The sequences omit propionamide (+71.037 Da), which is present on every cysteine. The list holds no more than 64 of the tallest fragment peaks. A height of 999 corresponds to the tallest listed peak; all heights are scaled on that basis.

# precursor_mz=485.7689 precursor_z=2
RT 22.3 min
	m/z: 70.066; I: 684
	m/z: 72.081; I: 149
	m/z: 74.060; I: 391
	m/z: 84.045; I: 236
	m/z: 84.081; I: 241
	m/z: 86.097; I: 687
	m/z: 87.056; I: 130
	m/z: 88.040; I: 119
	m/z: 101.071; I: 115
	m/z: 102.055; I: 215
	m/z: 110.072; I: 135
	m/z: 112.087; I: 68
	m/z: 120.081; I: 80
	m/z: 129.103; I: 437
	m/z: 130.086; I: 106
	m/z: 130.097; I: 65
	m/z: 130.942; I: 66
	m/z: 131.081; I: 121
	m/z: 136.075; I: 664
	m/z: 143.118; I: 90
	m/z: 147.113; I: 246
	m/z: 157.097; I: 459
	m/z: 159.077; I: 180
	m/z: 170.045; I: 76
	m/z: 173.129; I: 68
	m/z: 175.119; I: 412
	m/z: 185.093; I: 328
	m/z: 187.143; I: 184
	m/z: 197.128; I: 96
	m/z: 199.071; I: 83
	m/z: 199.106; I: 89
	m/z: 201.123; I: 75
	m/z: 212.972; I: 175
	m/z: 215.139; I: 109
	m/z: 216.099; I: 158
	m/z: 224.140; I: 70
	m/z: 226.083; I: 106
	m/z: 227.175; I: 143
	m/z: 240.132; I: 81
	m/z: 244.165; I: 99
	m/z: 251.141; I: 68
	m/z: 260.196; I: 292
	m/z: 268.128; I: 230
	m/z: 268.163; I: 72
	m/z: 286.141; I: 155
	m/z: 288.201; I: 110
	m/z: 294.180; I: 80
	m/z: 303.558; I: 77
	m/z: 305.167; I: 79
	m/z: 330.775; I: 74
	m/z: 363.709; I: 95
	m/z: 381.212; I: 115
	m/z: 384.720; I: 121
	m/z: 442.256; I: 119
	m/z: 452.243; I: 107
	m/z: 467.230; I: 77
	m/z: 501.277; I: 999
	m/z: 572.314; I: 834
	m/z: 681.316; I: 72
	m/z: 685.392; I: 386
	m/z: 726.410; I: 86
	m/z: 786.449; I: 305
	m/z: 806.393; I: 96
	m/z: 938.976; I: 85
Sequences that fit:
1) SPTLAPTQR	very high, 99%
Mods: none
Calculated mass: 969.5243 Da
Intensity explained: 57%
Cleavages seen: 6 of 8
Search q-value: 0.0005
Protein's organism: Bos taurus
Precursor neutral mass: 969.523 Da
Residues the ladder does not order: P6-Q8
Labelled peaks:
	m/z: 70.066; I: 684; label: imm. P
	m/z: 72.081; I: 149; label: unknown
	m/z: 74.060; I: 391; label: imm. T
	m/z: 84.045; I: 236; label: imm. Q-NH3
	m/z: 84.081; I: 241; label: unknown
	m/z: 86.097; I: 687; label: imm. L/I
	m/z: 87.056; I: 130; label: unknown
	m/z: 88.040; I: 119; label: unknown
	m/z: 101.071; I: 115; label: imm. Q
	m/z: 102.055; I: 215; label: unknown
	m/z: 110.072; I: 135; label: unknown
	m/z: 112.087; I: 68; label: imm. R-NH3
	m/z: 120.081; I: 80; label: unknown
	m/z: 129.103; I: 437; label: unknown
	m/z: 130.086; I: 106; label: unknown
	m/z: 130.097; I: 65; label: unknown
	m/z: 130.942; I: 66; label: unknown
	m/z: 131.081; I: 121; label: unknown
	m/z: 136.075; I: 664; label: unknown
	m/z: 143.118; I: 90; label: unknown
	m/z: 147.113; I: 246; label: unknown
	m/z: 157.097; I: 459; label: a2
	m/z: 159.077; I: 180; label: unknown
	m/z: 170.045; I: 76; label: unknown
	m/z: 173.129; I: 68; label: unknown
	m/z: 175.119; I: 412; label: y1
	m/z: 185.093; I: 328; label: b2
	m/z: 187.143; I: 184; label: int. TL-CO
	m/z: 197.128; I: 96; label: int. TL-H2O
	m/z: 199.071; I: 83; label: unknown
	m/z: 199.106; I: 89; label: int. PT
	m/z: 201.123; I: 75; label: unknown
	m/z: 212.972; I: 175; label: unknown
	m/z: 215.139; I: 109; label: int. TL
	m/z: 216.099; I: 158; label: unknown
	m/z: 224.140; I: 70; label: unknown
	m/z: 226.083; I: 106; label: unknown
	m/z: 227.175; I: 143; label: unknown
	m/z: 240.132; I: 81; label: unknown
	m/z: 244.165; I: 99; label: unknown
	m/z: 251.141; I: 68; label: y4²⁺
	m/z: 260.196; I: 292; label: unknown
	m/z: 268.128; I: 230; label: b3-H2O
	m/z: 268.163; I: 72; label: unknown
	m/z: 286.141; I: 155; label: b3
	m/z: 288.201; I: 110; label: unknown
	m/z: 294.180; I: 80; label: unknown
	m/z: 303.558; I: 77; label: unknown
	m/z: 305.167; I: 79; label: unknown
	m/z: 330.775; I: 74; label: unknown
	m/z: 363.709; I: 95; label: unknown
	m/z: 381.212; I: 115; label: b4-H2O
	m/z: 384.720; I: 121; label: y7-H2O²⁺
	m/z: 442.256; I: 119; label: y8²⁺
	m/z: 452.243; I: 107; label: b5-H2O
	m/z: 467.230; I: 77; label: unknown
	m/z: 501.277; I: 999; label: y4
	m/z: 572.314; I: 834; label: y5
	m/z: 681.316; I: 72; label: unknown
	m/z: 685.392; I: 386; label: y6
	m/z: 726.410; I: 86; label: unknown
	m/z: 786.449; I: 305; label: y7
	m/z: 806.393; I: 96; label: unknown
	m/z: 938.976; I: 85; label: unknown

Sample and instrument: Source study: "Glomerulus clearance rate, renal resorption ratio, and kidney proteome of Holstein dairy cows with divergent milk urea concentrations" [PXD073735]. The biological material was derived from Bos taurus. The digesting enzyme was trypsin. MS/MS acquired on Q Exactive HF.